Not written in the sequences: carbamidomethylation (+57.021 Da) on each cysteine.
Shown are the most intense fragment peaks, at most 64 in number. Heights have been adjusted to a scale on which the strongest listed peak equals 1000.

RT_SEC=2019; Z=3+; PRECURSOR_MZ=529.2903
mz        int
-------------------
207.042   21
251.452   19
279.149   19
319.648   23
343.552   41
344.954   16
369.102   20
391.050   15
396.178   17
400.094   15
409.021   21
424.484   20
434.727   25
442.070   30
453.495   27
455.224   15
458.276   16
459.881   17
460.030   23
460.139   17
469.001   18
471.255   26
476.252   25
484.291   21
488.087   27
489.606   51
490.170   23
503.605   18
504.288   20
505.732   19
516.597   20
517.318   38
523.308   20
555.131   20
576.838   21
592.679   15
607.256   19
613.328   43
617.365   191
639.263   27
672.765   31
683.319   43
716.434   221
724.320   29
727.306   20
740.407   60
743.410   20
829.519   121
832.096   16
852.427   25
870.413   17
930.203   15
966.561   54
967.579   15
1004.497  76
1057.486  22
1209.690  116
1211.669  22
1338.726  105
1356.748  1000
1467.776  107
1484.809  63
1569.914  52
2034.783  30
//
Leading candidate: TQFGWHLVLITDR (99%)
Chemical formula: C74H112N20O19 | Precursor error: +4.9 ppm | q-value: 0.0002 | Order not fixed by the main ion series: W5-H6, L9-R13
Marked peaks: 617.365: y5; 716.434: y6; 829.519: y7; 576.838: y9^2+; 1209.690: y10; 1356.748: y11; 1484.809: y12; 1467.776: y12-NH3; 852.427: b7-H2O; 476.252: b8-H2O^2+

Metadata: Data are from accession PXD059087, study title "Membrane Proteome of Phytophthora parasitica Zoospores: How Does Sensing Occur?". The sample derives from Phytophthora nicotianae. Sample conditions: material: zoospore flagella membrane fraction; time: zoospore stage; medium: V8 liquid medium, then 2% water agar for 7 days, zoospores released in water; extract: membrane-enriched (Mem-PER), SDS-PAGE gel band in-gel tryptic digest. Digestion protease: trypsin. Instrument: timsTOF Pro.